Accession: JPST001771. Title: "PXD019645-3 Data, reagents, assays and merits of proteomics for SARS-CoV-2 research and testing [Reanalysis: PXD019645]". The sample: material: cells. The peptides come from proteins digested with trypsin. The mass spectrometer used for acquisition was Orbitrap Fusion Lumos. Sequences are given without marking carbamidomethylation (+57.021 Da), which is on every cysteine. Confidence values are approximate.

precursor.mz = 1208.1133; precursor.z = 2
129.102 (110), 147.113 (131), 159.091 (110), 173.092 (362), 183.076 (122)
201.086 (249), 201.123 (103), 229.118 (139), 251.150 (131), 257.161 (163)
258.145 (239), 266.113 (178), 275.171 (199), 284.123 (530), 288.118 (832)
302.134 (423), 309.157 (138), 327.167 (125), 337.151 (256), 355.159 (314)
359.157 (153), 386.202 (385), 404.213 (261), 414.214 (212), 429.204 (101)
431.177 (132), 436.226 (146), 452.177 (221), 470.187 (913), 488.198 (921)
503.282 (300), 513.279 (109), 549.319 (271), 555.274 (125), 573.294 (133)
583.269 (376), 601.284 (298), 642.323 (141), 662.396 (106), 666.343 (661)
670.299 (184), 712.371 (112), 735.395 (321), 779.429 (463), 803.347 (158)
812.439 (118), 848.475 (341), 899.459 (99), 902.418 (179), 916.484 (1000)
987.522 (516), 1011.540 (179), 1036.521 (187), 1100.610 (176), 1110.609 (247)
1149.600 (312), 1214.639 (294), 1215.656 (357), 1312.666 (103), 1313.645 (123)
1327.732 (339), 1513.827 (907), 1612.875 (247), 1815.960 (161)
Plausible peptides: {"EATADISDVWLNLAHIYVEQK": "99%"}
Modified residues: none | Calculated monoisotopic mass: 2414.2118 Da | Error: +0.1 ppm | Backbone bonds with an ion: 17 of 20 | Neutral mass: 2414.212 Da | Stretches of unproven order: E1-A2, A4-D5, S7-D8
Peak annotations:
147.113  y1
275.171  y2
404.213  y3
503.282  y4
666.343  y5
779.429  y6
916.484  y7
987.522  y8
1100.610  y9
1214.639  y10
1327.732  y11
1513.827  y12
1612.875  y13
201.086  b2
302.134  b3
488.198  b5
601.284  b6
803.347  b8
902.418  b9
129.102  y1-H2O
257.161  y2-H2O
258.145  y2-NH3
386.202  y3-H2O
899.459  y7-NH3
183.076  b2-H2O
284.123  b3-H2O
355.159  b4-H2O
470.187  b5-H2O
583.269  b6-H2O
670.299  b7-H2O
173.092  a2
201.123  int IS
229.118  int DI
251.150  int HI
288.118  int TAD
359.157  int ATAD
414.214  int WLN
431.177  int DISD
436.226  int NLAH
513.279  int VWLN
159.091  immonium W